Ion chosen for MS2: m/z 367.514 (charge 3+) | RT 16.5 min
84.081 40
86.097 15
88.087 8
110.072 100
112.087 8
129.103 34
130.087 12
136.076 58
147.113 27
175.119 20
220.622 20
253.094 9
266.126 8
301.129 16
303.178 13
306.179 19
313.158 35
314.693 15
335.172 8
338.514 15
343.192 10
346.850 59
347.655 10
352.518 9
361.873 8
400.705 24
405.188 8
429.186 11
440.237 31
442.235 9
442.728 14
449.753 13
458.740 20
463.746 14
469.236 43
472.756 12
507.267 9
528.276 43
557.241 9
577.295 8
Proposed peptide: YHDGNRNPK
P(correct): 0.99
Formula: C46H69N17O15
Calculated monoisotopic mass: 1099.5159 Da
Matched intensity: 50%
Bond coverage: 5 of 8
Organism: Homo sapiens
Residues whose order the peaks leave open: G4-N7
Assigned peaks: 110.07 [H immonium], 136.08 [Y immonium], 469.24 [y8^2], 84.08 [K-17 immonium], 313.16 [y8^3], 129.10 [y1-18], 147.11 [y1], 400.71 [y7^2], 301.13 [b2], 130.09 [y1-17], 429.19 [b7^2], 343.19 [y6^2], 112.09 [R-17 immonium]

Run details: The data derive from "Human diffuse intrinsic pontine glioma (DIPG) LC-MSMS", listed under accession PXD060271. Species: Homo sapiens. Enzyme: trypsin. Note that the data were acquired on Q Exactive HF with HCD fragmentation.